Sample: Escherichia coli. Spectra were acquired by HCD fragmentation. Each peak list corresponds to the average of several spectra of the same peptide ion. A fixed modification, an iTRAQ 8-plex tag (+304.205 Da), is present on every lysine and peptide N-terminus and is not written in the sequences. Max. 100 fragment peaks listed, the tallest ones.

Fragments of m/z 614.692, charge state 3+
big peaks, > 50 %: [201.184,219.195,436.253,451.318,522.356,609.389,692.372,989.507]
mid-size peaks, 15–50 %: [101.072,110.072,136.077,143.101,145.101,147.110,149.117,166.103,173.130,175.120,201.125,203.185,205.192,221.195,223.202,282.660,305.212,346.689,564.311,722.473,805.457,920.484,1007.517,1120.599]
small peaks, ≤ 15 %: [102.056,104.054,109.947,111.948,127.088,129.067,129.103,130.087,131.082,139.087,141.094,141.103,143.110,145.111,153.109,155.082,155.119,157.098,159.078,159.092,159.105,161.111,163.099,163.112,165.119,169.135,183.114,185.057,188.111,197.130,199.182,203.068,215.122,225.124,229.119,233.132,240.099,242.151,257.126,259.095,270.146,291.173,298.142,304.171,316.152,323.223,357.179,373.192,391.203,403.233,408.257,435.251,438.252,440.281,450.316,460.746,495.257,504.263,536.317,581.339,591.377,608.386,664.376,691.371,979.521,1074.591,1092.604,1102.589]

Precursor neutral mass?
First m/z − 1.00728, then × 3: 1841.054 Da.

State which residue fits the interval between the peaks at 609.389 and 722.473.
The distance between the peaks is 113.084, which fits the residue mass of leucine or isoleucine (L/I), 113.084.

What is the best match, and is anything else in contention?
MQQLDSIISAK (99%)

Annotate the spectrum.
immonium Q (101.072) | immonium M (104.054) | int. SA-CO (131.082) | int. SA (159.078) | int. SI-CO (173.130) | int. SI-H2O (183.114) | int. DS-H2O (185.057) | int. SI (201.125) | int. DS (203.068) | int. LD (229.119) | int. QL (242.151) | int. QQ (257.126) | int. LDS-H2O (298.142) | tag ion (305.212) | int. LDS (316.152) | int. QLD (357.179) | a1 (408.257) | b1 (436.253) | y1 (451.318) | y2 (522.356) | a2 (536.317) | b2 (564.311) | y3-H2O (591.377) | y3 (609.389) | a3 (664.376) | b3 (692.372) | y4 (722.473) | b4 (805.457) | b5 (920.484) | a6 (979.521) | b6-H2O (989.507) | b6 (1007.517) | a7 (1092.604) | b7-H2O (1102.589) | b7 (1120.599)

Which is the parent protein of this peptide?
Inner membrane lipoprotein DcrB (dcrB, P0AEE1), residues 129 to 139.

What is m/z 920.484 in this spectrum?
m/z 920.484 is due to b5, that is, the first 5 residues (MQQLD), charge 1+.